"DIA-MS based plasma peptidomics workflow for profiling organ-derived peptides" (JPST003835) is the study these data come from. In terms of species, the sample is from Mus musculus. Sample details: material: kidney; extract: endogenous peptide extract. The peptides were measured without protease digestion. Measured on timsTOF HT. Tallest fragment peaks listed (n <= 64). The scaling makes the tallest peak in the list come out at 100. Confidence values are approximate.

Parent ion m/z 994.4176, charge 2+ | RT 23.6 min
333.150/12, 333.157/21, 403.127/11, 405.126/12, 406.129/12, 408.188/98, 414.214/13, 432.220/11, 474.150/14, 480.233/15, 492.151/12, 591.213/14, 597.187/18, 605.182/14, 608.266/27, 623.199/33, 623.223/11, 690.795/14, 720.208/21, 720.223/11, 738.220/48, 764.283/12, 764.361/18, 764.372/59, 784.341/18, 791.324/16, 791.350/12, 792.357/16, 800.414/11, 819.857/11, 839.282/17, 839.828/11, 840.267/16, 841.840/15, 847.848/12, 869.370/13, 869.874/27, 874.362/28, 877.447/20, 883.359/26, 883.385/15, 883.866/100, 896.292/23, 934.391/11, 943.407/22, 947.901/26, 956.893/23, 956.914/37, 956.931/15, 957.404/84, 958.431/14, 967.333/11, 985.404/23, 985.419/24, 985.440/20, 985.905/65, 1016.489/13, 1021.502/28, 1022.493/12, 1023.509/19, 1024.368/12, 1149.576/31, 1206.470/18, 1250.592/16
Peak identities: 408.188 [y5], 608.266 [y7], 764.372 [y8], 877.447 [y9], 1021.502 [y11], 1149.576 [y13], 1250.592 [y14], 792.357 [y17(2+)], 405.126 [b4], 492.151 [b5], 623.199 [b6], 738.220 [b7], 839.282 [b8], 896.292 [b9], 967.333 [b10], 1024.368 [b11], 690.795 [b14(2+)], 847.848 [b18(2+)], 883.359 [b19(2+)], 956.893 [b20(2+)], 333.157 [y4-H2O], 474.150 [b5-H2O], 605.182 [b6-H2O], 720.208 [b7-H2O], 1206.470 [b13-H2O], 874.362 [b19-H2O(2+)], 947.901 [b20-H2O(2+)], 985.419 [precursor-H2O(2+)], 985.905 [precursor-NH3(2+)]
Best candidate: DSSDSMDTGAGSIREAGGAFG, 99%
PTMs: none
Elemental formula: C78H122N24O35S
Monoisotopic mass: 1986.8225 Da
Share of listed intensity explained: 53%
Backbone bonds with an ion: 15 of 20
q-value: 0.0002
From protein: ATPase inhibitor, mitochondrial (Atp5if1, O35143)
Organism: Mus musculus
Precursor neutral mass: 1986.821 Da